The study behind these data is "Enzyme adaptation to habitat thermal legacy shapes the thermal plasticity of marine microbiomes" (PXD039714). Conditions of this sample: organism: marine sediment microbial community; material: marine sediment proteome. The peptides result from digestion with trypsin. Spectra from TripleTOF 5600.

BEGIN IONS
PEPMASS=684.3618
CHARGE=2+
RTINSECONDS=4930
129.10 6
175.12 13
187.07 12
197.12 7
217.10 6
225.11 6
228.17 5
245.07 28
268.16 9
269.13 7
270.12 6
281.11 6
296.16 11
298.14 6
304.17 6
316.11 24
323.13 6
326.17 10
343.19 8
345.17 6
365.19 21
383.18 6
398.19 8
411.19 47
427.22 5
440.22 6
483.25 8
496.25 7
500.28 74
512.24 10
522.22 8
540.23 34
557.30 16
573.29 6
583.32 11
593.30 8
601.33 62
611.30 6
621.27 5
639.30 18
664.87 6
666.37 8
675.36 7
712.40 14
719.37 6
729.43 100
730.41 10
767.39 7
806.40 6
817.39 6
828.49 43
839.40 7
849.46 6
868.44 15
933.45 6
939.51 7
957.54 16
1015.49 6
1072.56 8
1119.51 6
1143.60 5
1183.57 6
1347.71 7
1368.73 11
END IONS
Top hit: (pyro)-QLADEVKTPVER (prob. 0.99)
PTMs: cyclisation to pyroglutamate on the N-terminus
Bond coverage: 8 of 11
Measured neutral mass: 1366.709 Da
Assigned peaks: y6+ = 729.43, y4+ = 500.28, y5+ = 601.33, b4+ = 411.19, y7+ = 828.49, b5+ = 540.23, b6+ = 639.30, y8+ = 957.54, b8+ = 868.44, y6-NH3+ = 712.40, b3+ = 296.16, y5-H2O+ = 583.32, int. PVE = 326.17, a3+ = 268.16, b5-H2O+ = 522.22, b9++ = 483.25, y9+ = 1072.56, precursor-H2O++ = 675.36, b7+ = 767.39, a6+ = 611.30, int. TPVE = 427.22, y10+ = 1143.60